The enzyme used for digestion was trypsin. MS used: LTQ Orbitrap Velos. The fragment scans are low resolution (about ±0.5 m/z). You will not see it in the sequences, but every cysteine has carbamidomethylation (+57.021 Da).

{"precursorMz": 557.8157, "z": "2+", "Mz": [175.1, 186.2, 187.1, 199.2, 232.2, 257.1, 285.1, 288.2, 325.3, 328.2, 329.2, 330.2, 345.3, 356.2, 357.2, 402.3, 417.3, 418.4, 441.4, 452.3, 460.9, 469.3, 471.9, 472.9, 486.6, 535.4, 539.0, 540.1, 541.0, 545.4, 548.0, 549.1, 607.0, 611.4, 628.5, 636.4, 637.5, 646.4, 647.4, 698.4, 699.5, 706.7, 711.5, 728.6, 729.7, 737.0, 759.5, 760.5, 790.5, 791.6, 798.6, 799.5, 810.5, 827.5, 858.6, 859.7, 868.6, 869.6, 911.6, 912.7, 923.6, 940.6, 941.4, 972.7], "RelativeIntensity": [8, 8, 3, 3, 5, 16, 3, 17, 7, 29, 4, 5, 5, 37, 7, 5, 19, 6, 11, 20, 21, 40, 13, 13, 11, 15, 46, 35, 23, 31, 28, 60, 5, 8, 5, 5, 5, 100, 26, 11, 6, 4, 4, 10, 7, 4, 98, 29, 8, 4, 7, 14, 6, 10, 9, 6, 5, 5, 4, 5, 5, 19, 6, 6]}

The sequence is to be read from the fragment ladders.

The precursor at m/z 557.8157 with charge 2+ has a neutral mass of 1113.617 Da.

y ions: C-terminus first, starting mass water plus a proton (19.018):
y1 175.1: +156.1 = R
y2 288.2: +113.1 = L/I
y3 417.3: +129.1 = E
y4 545.4: +128.1 = K/Q
y5 646.4: +101.0 = T
y6 759.5: +113.1 = L/I
y7 858.6: +99.1 = V
y8 972.7: +114.1 = N
Delta (MH+ - last y): 141.9 = possibly A + A

b series read N-terminus first; origin at a proton (1.007):
b 257.1: +256.1 = possibly K/Q + K/Q
b 356.2: +99.1 = V
b 469.3: +113.1 = L/I
b 698.4: +229.1 = perhaps D + N, or K/Q + T (order unknown)
b 827.5: +129.1 = E
b 940.6: +113.1 = L/I
Gap from the last b ion to MH+ - H2O: 156.0 = R

Result: <gap 141.9>NVLT(K/Q)ELR, incomplete where a mass is shown. Each L may be isoleucine.

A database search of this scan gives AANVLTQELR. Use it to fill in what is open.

141.9: AA, 142.074 by calculation
Peptide mass: 1113.614 Da (calculated).

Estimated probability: 0.99
Peak annotations: 175.1 is y1 | 288.2 is y2 | 417.3 is y3 | 545.4 is y4 | 646.4 is y5 | 759.5 is y6 | 858.6 is y7 | 972.7 is y8 | 257.1 is b3 | 356.2 is b4 | 469.3 is b5 | 698.4 is b7 | 827.5 is b8 | 940.6 is b9 | 628.5 is y5-H2O | 452.3 is b5-NH3 | 810.5 is b8-NH3 | 923.6 is b9-NH3 | 328.2 is a4 | 441.4 is a5 | 799.5 is a8 | 549.1 is p-H2O^2+ | 357.2 is b4 isotope | 418.4 is y3 isotope | 647.4 is y5 isotope | 699.5 is b7 isotope | 760.5 is y6 isotope | 859.7 is y7 isotope | 941.4 is b9 isotope